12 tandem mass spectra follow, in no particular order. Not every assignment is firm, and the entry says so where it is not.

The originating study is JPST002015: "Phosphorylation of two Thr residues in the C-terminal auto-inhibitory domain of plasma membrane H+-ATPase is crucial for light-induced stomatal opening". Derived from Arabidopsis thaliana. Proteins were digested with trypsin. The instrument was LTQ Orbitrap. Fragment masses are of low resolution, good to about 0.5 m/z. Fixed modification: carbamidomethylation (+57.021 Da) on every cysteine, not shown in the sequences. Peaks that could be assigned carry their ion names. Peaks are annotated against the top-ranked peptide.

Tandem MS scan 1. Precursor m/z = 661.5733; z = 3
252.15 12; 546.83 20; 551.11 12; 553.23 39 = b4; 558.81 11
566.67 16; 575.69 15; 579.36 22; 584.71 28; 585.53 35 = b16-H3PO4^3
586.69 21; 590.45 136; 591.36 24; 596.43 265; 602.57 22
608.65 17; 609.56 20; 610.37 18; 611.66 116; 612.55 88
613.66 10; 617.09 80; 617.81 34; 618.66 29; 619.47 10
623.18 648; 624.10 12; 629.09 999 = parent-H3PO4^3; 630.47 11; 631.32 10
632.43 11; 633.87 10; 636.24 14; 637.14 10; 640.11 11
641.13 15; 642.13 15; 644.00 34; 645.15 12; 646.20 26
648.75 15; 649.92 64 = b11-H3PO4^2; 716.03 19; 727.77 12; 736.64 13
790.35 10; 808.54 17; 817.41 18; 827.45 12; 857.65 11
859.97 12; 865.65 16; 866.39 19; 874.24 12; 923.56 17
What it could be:
* HNWDLSS[Phospho]HDGS[Phospho]SSGSHL	10%
* HNWDLSSHDGSSS[Phospho]GS[Phospho]HL	10%
* HNWDLSS[Phospho]HDGSSS[Phospho]GSHL	10%
* HNWDLS[Phospho]SHDGS[Phospho]SSGSHL	10%
These differ only in where the modification sits.

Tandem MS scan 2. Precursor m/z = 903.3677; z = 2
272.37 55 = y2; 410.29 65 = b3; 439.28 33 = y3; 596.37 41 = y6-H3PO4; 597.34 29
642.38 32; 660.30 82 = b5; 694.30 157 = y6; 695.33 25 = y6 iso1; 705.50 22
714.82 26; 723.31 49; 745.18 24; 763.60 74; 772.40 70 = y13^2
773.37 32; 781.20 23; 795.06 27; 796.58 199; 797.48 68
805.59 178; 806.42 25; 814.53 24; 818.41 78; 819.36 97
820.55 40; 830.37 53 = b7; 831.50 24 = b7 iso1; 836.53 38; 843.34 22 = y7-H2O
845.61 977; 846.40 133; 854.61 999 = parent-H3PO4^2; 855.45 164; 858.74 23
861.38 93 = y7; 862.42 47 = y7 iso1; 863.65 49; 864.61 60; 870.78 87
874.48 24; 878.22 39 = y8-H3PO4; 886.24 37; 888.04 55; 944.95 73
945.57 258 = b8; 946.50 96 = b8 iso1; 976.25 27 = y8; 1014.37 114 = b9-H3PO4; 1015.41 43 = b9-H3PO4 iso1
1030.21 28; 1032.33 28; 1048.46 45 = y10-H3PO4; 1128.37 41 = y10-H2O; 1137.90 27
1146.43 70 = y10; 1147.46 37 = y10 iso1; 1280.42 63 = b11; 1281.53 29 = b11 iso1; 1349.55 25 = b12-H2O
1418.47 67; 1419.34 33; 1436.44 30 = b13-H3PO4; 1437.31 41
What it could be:
* FDFLHGIDS[Phospho]PASS[Phospho]PR	85%
* FDFLHGIDS[Phospho]PAS[Phospho]SPR	10%
These differ only in where the modification sits.
Calculated mass: 1804.7223 Da | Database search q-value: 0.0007 | Order not shown by the fragments: F1-D2, L4-H5, G6-I7, P10-A11, P14-R15

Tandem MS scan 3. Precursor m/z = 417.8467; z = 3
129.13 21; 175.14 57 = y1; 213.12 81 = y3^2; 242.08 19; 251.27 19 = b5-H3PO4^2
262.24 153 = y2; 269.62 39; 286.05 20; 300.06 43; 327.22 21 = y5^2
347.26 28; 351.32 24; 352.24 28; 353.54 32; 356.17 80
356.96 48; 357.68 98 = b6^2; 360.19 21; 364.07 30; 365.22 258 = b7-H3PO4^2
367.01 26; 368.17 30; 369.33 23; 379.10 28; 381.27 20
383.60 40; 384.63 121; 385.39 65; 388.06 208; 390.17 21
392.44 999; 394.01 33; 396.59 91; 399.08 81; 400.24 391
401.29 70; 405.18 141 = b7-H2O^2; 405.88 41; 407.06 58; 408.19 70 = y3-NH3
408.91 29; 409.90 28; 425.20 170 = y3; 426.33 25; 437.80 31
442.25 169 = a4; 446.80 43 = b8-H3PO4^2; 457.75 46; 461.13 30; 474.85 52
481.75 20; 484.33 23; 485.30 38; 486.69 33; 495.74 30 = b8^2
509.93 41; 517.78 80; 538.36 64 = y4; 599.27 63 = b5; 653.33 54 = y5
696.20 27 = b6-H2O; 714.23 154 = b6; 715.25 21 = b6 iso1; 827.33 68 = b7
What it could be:
* SKSS[Phospho]EDIYSR	40%
* S[Phospho]KSSEDIYSR	30%
* SKS[Phospho]SEDIYSR	30%
These differ only in where the modification sits.

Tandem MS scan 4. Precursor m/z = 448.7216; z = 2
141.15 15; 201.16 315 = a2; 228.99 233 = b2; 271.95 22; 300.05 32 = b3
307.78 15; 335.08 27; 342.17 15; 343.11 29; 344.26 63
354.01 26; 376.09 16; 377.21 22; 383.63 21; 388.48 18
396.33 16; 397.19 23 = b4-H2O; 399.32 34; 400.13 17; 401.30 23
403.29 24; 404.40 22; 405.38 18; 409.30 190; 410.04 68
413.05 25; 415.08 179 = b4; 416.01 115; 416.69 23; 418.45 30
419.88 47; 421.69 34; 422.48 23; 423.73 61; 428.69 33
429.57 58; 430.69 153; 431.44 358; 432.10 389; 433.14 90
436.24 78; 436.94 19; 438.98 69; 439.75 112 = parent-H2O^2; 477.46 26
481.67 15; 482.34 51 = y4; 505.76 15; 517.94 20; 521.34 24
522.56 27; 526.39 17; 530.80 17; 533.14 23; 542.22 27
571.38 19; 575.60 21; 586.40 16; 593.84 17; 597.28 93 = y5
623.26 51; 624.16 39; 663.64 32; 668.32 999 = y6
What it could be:
* DIADFTSK	60%

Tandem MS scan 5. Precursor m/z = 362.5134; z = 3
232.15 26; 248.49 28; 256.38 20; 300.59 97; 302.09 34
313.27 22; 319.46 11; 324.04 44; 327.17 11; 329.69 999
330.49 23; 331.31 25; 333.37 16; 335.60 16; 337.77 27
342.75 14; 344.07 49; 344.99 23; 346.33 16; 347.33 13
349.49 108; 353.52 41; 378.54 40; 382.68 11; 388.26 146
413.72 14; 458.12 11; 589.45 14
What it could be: not identified

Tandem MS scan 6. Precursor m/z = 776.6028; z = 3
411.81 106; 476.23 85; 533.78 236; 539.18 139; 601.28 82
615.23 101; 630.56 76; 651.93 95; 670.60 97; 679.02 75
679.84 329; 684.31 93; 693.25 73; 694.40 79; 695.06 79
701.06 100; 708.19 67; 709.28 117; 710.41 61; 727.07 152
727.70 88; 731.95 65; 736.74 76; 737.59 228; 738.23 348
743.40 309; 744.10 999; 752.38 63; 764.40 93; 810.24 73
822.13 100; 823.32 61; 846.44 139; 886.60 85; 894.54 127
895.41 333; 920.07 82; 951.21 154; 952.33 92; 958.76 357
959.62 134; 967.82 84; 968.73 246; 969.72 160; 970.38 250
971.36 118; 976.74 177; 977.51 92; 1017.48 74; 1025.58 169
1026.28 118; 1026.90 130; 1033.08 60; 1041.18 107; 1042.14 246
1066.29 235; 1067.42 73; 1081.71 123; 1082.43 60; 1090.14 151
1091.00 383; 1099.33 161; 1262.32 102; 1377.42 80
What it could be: unknown

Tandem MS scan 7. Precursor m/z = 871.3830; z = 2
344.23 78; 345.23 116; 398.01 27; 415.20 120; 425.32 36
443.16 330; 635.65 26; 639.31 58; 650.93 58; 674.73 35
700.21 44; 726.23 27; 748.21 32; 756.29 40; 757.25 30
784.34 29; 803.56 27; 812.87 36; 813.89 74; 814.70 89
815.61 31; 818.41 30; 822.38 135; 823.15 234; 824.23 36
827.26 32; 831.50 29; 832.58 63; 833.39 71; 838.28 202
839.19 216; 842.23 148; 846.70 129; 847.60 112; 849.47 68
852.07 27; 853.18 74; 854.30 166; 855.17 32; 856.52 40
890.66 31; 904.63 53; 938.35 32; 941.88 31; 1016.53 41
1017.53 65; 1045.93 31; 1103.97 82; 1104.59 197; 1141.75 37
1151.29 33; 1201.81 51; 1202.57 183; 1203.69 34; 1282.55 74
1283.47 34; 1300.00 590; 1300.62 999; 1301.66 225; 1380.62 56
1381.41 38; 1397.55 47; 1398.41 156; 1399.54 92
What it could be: unassigned

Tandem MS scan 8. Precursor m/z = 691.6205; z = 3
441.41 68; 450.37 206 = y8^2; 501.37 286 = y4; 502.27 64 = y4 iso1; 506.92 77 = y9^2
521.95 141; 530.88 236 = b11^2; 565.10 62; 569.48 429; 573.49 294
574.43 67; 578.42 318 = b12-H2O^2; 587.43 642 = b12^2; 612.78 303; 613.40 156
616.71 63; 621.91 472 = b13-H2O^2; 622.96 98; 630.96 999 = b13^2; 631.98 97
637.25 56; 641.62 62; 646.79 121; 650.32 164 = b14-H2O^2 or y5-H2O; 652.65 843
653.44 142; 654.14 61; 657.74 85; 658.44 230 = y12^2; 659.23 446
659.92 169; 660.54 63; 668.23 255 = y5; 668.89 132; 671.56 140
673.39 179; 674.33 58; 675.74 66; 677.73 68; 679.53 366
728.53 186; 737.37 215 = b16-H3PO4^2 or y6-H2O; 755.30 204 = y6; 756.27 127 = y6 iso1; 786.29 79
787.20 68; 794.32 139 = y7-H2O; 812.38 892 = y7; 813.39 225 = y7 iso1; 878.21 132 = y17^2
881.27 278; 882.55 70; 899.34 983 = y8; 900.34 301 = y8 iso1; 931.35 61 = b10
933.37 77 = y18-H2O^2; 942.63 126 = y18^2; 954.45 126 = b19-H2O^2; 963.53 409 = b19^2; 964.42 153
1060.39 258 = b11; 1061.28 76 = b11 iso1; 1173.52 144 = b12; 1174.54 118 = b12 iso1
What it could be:
* STEGSSHASSEISGSS[Phospho]PQEK at M+1	90%
Calculated mass: 2070.8379 Da | Order not shown by the fragments: S1-T2, G4-A8, P17-E19

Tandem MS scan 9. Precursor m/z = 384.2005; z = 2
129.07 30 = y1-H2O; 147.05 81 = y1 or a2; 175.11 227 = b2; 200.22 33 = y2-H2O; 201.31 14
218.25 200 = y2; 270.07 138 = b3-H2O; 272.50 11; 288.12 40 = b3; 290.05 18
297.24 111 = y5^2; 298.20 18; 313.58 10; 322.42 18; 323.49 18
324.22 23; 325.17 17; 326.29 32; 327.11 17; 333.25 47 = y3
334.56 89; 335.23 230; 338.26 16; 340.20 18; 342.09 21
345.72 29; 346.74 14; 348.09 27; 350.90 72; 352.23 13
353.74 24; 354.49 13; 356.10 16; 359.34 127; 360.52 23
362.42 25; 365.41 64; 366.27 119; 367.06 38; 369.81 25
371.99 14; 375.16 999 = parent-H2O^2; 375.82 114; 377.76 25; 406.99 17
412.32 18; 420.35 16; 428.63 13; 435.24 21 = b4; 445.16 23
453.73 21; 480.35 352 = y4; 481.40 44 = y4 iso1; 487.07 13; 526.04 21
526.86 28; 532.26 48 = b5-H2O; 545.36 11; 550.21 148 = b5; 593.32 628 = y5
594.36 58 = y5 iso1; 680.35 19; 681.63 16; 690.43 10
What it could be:
* SSIFDAK	95%
Calculated mass: 766.3861 Da | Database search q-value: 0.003 | Order not shown by the fragments: A6-K7

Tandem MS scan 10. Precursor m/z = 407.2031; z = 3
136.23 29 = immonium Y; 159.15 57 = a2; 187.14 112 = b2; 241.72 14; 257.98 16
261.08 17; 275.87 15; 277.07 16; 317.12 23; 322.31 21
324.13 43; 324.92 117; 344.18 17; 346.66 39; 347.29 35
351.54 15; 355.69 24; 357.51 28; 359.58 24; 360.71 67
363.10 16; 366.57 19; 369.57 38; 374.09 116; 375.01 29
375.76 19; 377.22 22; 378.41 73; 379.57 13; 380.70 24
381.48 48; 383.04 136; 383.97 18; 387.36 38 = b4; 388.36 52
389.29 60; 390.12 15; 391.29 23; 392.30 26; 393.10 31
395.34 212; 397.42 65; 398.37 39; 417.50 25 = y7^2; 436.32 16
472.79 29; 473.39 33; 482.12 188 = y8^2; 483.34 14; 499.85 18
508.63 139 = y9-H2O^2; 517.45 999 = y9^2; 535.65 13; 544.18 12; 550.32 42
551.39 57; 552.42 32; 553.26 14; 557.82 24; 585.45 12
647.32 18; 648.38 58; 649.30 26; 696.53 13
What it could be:
* DAAEHTLTAYK	75%

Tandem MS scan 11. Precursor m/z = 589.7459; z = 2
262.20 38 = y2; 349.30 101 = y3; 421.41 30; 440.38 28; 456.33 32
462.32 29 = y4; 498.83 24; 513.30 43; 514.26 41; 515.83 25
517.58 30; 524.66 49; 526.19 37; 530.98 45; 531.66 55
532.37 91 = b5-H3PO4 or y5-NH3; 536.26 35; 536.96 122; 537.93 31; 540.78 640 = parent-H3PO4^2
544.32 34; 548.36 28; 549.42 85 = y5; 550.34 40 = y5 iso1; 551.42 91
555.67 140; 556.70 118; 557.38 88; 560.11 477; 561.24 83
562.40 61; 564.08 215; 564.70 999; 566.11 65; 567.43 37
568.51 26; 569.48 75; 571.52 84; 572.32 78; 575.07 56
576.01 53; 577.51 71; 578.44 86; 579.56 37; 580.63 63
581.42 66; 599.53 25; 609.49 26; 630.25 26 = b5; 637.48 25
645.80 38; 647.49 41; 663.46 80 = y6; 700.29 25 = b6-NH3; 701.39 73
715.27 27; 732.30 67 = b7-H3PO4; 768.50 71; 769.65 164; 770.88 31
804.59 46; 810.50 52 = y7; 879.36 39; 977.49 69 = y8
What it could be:
* SNS[Phospho]FNSLSSR	75%
* S[Phospho]NSFNSLSSR	20%
These differ only in where the modification sits.

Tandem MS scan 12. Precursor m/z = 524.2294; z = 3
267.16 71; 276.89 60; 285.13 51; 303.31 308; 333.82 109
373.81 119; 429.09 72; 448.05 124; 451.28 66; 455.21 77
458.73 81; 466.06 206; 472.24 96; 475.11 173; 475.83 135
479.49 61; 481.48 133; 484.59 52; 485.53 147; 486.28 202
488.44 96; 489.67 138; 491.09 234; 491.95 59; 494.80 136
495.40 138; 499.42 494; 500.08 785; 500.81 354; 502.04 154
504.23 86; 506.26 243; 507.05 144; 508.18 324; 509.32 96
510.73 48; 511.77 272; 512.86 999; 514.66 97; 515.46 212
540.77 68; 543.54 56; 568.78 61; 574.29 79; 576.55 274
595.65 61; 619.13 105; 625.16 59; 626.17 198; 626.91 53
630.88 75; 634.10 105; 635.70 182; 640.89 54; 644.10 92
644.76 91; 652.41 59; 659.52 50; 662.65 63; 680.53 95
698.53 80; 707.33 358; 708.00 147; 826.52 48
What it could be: no reliable match